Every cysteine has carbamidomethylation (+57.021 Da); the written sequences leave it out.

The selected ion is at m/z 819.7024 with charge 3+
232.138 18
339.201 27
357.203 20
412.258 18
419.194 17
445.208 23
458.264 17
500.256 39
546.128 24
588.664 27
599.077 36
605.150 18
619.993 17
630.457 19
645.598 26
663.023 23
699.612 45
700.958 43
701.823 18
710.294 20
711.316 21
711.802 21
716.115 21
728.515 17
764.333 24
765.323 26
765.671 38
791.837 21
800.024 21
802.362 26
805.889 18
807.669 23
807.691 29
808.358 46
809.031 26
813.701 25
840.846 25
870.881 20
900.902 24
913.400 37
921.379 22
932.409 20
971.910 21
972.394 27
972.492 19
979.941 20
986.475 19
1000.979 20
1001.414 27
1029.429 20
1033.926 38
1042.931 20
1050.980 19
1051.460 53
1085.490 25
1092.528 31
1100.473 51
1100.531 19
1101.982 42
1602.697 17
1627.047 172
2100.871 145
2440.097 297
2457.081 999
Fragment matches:
ion	m/z
y(4)	500.256
y(7) +FHE	913.400
y(11)²⁺	710.294
y(12)²⁺ +Y	791.837
y(14)²⁺ +TG	870.881
y(15)²⁺ +T	921.379
y(16)²⁺ +T	971.910
y(18) +TG	2100.871
y(19)²⁺ +V	1100.473
b(4)	458.264
b(3)-H2O	339.201
b(14)-NH3²⁺	764.333
p-H2O³⁺	813.701
p	2457.081
Rank 1: EKVTGTTTGYNNYDFHETHDK 0.90
Formula: C106H153N29O39
Calculated mass: 2456.0880 Da
Error: -1.1 ppm
Source protein: Complement component C7 (c7a, A0A8C9X028)
Measured neutral mass: 2456.085 Da
Stretches of unproven order: E1-K2, T8-G9, N11-D14, F15-E17, T18-K21

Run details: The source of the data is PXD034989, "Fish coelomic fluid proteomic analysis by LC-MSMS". Protease for the digest: trypsin. Measurements were performed with timsTOF Pro as the instrument.